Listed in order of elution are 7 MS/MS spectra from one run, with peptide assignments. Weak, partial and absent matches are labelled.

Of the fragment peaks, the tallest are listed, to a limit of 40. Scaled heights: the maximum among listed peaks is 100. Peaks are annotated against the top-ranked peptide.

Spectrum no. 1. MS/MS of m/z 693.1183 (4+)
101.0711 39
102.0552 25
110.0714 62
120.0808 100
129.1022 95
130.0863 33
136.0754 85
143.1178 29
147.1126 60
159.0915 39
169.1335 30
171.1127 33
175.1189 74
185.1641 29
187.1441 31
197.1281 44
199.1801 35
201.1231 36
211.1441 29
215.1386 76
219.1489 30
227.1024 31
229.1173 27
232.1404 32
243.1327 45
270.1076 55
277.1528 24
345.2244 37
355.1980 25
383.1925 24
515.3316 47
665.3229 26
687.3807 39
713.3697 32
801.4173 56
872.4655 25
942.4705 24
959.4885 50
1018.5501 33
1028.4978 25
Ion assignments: 175.1189 y1+, 232.1404 y2+, 345.2244 y3+, 515.3316 y5+, 687.3807 y7+, 801.4173 y8+, 872.4655 y9+, 959.4885 y10+, 713.3697 b12++, 942.4705 y10-NH3+, 355.1980 internal KPE, 101.0711 imm. Q, 102.0552 imm. E
ID: RTDISKPEEIQQVATISANGDAVIGR selected as M+1 - fairly confident
Modifications: none; Chemical formula: C116H198N36O42; Bond coverage: 9 of 25

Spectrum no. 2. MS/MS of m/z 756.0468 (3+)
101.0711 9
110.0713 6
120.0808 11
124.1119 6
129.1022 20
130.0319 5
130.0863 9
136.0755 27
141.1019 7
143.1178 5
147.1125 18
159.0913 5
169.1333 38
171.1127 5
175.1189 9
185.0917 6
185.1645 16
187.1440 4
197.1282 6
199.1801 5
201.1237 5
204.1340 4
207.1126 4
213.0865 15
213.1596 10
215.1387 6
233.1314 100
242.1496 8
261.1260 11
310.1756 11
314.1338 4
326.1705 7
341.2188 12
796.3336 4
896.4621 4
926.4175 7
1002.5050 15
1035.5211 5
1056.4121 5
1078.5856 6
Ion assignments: 147.1125 y1+, 310.1756 y2+, 926.4175 y9+, 896.4621 y17++, 1002.5050 y19++, 261.1260 b2+, 129.1022 y1-H2O+, 130.0863 y1-NH3+, 197.1282 b2-CH4SO+, 233.1314 a2+, 185.0917 internal PD-CO, 185.1645 internal VI-CO, 187.1440 internal LT-CO, 201.1237 internal TV, 213.0865 internal PD, 213.1596 internal VI, 215.1387 internal LT, 326.1705 internal IPD, 136.0755 imm. Y
ID: M[+15.9949]IPDLTVIRPADGNETSGAYK selected as M+2 - fairly confident
Modifications: oxidation on M1; Chemical formula: C97H158N26O34S; Bond coverage: 5 of 20

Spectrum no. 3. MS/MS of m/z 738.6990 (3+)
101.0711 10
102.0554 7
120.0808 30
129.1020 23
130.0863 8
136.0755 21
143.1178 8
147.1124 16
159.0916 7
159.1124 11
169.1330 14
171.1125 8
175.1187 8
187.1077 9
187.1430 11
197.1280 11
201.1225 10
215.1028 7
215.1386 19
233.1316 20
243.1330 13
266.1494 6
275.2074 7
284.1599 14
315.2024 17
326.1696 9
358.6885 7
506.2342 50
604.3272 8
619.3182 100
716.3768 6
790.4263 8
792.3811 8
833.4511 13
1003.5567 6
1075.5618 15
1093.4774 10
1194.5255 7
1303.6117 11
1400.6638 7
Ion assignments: 147.1124 y1+, 315.2024 y3+, 792.3811 y7+, 1093.4774 y10+, 1303.6117 y12+, 1400.6638 y13+, 506.2342 b4+, 619.3182 b5+, 716.3768 b6+, 358.6885 b6++, 129.1020 y1-H2O+, 130.0863 y1-NH3+, 201.1225 y2-NH3+, 326.1696 internal DIP, 102.0554 imm. E, 120.0808 imm. F
ID: RSFDIPPPPIDADSEFNPAK selected as M+1 - fairly confident
Modifications: none; Chemical formula: C100H149N25O32; Bond coverage: 9 of 19

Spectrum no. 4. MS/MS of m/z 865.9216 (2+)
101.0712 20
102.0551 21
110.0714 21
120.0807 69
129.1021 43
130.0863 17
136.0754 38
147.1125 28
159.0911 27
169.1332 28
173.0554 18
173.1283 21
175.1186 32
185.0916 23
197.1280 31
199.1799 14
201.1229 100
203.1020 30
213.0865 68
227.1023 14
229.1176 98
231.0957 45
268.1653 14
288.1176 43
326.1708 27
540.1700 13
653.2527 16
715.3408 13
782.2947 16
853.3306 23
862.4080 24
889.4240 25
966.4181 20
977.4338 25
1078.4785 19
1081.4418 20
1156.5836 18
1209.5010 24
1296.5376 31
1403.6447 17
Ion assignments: 147.1125 y1+, 715.3408 y5+, 862.4080 y6+, 977.4338 y7+, 1078.4785 y8+, 1403.6447 y11+, 229.1176 b2+, 129.1021 y1-H2O+, 130.0863 y1-NH3+, 201.1229 a2+, 326.1708 internal PDL, 101.0712 imm. Q, 120.0807 imm. F, 136.0754 imm. Y
ID: DLVPDLTN[+0.9840]FYNQYK - confident
Modifications: deamidation on N8; Chemical formula: C80H115N17O26; Mass error: +5.0 ppm; Bond coverage: 7 of 13

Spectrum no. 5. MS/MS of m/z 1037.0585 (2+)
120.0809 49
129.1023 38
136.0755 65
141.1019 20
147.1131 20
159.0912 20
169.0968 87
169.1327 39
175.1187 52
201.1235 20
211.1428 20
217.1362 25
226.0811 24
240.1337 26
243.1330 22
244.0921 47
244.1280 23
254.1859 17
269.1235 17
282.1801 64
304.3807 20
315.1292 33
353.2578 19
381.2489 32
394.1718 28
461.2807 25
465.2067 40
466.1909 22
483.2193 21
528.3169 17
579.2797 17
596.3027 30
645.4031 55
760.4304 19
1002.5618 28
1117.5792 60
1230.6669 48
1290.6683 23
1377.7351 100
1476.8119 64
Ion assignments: 175.1187 y1+, 461.2807 y4+, 645.4031 y6+, 760.4304 y7+, 1002.5618 y9+, 1117.5792 y10+, 1230.6669 y11+, 1377.7351 y12+, 1476.8119 y13+, 244.0921 b2+, 315.1292 b3+, 483.2193 b5+, 596.3027 b6+, 226.0811 b2-H2O+, 394.1718 b4-H2O+, 465.2067 b5-H2O+, 466.1909 b5-NH3+, 579.2797 b6-NH3+, 141.1019 internal AP-CO, 169.0968 internal AP, 240.1337 internal APA, 243.1330 internal EI, 282.1801 internal PAI, 381.2489 internal PAIV, 528.3169 internal PAIVF, 120.0809 imm. F
ID: ENAPAIVFIDEIDAIGTKR selected as M+1 - confident
Modifications: none; Chemical formula: C92H150N24O30; Bond coverage: 12 of 18

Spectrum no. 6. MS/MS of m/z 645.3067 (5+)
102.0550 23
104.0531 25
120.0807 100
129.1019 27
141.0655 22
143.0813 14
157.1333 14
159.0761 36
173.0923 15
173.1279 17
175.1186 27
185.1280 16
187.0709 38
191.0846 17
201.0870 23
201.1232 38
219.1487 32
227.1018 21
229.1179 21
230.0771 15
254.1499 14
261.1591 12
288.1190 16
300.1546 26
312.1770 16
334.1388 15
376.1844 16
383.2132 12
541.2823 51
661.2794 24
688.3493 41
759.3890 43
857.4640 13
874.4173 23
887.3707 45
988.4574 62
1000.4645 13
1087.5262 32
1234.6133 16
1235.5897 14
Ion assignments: no ion series assigned
ID: no confident match

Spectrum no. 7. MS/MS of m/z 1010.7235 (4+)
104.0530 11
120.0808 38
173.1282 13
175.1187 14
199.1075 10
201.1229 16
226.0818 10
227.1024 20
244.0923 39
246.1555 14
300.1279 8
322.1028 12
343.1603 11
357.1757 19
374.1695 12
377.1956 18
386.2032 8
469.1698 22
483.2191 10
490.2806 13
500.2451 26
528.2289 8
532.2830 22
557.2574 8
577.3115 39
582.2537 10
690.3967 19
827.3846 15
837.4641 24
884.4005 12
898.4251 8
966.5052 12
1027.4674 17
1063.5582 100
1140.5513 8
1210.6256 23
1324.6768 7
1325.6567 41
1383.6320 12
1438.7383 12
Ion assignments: 175.1187 y1+, 246.1555 y2+, 377.1956 y3+, 490.2806 y4+, 577.3115 y5+, 690.3967 y6+, 837.4641 y7+, 966.5052 y8+, 1063.5582 y9+, 532.2830 y9++, 1210.6256 y10+, 1325.6567 y11+, 1438.7383 y12+, 201.1229 b2+, 386.2032 b4+, 500.2451 b5+, 827.3846 b8+, 898.4251 b9+, 1027.4674 b10+, 1140.5513 b11+, 1383.6320 b13+, 483.2191 b5-NH3+, 173.1282 a2+, 199.1075 internal PT, 227.1024 internal PE, 244.0923 internal QD, 300.1279 internal GQN, 343.1603 internal NEV, 357.1757 internal LQD, 374.1695 internal FPE, 528.2289 internal PTEAE, 104.0530 imm. M, 120.0808 imm. F
ID: SLGQNPTEAELQDMINEVDADGN[+0.9840]GTIDFPEFLSLMAR selected as M+1 - tentative; else SLGQNPTEAELQDMINEVDADGNGTIDFPEFLSLMAR selected as M+2 - tentative; else SLGQNPTEAELQDMIN[+0.9840]EVDADGNGTIDFPEFLSLMAR selected as M+1 - doubtful
The extra dalton could be deamidation or an isotope peak.

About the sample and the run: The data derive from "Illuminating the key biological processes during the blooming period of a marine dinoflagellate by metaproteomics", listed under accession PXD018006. Sample organism: Prorocentrum donghaiense. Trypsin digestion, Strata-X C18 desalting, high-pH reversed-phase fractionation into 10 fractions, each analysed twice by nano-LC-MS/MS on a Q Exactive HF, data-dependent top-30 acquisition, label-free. The peptides result from digestion with trypsin. Instrument = Q Exactive HF; fragmentation = HCD.